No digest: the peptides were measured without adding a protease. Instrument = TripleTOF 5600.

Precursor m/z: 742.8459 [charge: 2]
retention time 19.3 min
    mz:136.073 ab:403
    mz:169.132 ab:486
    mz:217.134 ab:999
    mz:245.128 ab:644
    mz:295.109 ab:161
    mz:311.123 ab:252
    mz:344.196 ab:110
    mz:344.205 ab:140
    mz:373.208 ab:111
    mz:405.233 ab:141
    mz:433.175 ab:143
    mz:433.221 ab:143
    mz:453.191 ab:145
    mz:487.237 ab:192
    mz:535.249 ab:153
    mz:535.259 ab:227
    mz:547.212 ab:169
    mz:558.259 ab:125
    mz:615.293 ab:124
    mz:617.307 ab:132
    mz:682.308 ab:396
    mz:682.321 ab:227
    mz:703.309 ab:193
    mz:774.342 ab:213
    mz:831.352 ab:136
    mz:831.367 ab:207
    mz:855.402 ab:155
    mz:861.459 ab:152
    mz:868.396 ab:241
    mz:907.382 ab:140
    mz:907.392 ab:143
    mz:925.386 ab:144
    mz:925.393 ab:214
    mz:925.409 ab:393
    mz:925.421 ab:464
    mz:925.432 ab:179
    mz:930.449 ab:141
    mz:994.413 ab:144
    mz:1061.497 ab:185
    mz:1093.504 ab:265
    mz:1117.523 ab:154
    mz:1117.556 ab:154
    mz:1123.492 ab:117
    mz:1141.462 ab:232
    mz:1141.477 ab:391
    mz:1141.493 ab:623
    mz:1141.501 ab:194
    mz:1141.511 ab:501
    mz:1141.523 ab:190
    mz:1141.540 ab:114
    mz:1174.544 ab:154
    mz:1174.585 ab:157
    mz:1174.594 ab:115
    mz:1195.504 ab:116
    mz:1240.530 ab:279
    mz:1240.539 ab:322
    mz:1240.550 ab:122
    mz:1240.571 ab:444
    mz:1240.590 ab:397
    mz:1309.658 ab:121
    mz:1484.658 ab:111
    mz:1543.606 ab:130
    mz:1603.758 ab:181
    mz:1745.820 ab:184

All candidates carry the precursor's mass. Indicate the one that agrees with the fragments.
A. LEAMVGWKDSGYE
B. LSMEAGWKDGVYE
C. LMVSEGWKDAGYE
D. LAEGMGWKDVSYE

The answer is C, LMVSEGWKDAGYE. Matching b and y ions: 3 for A, 2 for B, 11 for C and 2 for D.

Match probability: 0.99
Fragment ions:
mz,ion
311.12,y2
682.31,y6
868.40,y7
925.41,y8
1141.48,y10
1240.55,y11
245.13,b2
344.20,b3
617.31,b6
1117.52,b10
1174.54,b11
907.39,y8-H2O
217.13,a2
136.07,imm(Y)